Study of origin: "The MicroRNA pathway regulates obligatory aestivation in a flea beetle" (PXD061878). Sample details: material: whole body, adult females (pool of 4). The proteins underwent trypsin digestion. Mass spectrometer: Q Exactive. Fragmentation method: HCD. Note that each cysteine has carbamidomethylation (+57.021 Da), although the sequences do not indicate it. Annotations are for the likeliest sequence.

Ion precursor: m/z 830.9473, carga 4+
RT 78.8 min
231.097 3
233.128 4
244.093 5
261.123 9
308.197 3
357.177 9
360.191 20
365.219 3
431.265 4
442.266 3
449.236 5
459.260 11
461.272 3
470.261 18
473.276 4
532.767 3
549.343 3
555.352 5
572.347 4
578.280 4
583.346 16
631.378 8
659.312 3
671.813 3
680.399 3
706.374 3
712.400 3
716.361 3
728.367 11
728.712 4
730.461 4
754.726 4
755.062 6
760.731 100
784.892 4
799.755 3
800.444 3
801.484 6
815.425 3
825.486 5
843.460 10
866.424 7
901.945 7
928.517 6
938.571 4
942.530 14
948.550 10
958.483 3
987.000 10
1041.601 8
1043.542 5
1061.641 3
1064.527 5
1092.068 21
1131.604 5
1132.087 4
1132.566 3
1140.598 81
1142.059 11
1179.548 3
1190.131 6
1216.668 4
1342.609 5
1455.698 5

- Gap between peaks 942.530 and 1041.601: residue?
  With a residue mass of 99.068, valine (V) matches the gap of 99.071.

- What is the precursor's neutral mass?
  With 1.00728 as the proton mass, (m/z − 1.00728) × 4 = 3319.760 Da.

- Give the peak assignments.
  760.731: y19(3+)
1140.598: y19(2+)
1092.068: y18(2+)
360.191: int. PYV
470.261: b4
583.346: b5
942.530: b8
459.260: int. PYVV
843.460: b7
987.000: y16(2+)
261.123: int. PY
357.177: int. LDQ
1041.601: b9
866.424: y13(2+)
901.945: y14(2+)
1190.131: y20(2+)
1342.609: y10
244.093: int. DQ
1064.527: y8
1455.698: y11
449.236: y3
555.352: a5
1043.542: y17(2+)
1132.087: y19-NH3(2+)
233.128: int. PY-CO
578.280: y4
473.276: int. IPYV
784.892: y12(2+)
706.374: y5
308.197: int. PPL
1179.548: y9
442.266: a4
680.399: b6
549.343: int. PPLGLA
532.767: y8(2+)
231.097: int. TE
365.219: int. PPLG
671.813: y10(2+)
958.483: y15(2+)

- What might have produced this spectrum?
  ILDQIPYVVPPLGLAYIIYDQTEKEHHR
P(correct): 99%
Other contenders: none in contention

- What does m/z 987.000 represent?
  The signal at m/z 987.000 corresponds to y16(2+), namely the last 16 residues (GLAYIIYDQTEKEHHR), charge 2+.

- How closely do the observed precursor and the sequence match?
  Theoretical m/z 830.9474; mass error -0.1 ppm.

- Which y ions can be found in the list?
  y3, y4, y5, y8, y9, y10, y11, y12, y13, y14, y15, y16, y17, y18, y19 and y20.

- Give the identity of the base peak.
  mz=760.731; ion=y19(3+); description=the last 19 residues (PPLGLAYIIYDQTEKEHHR), charge 3+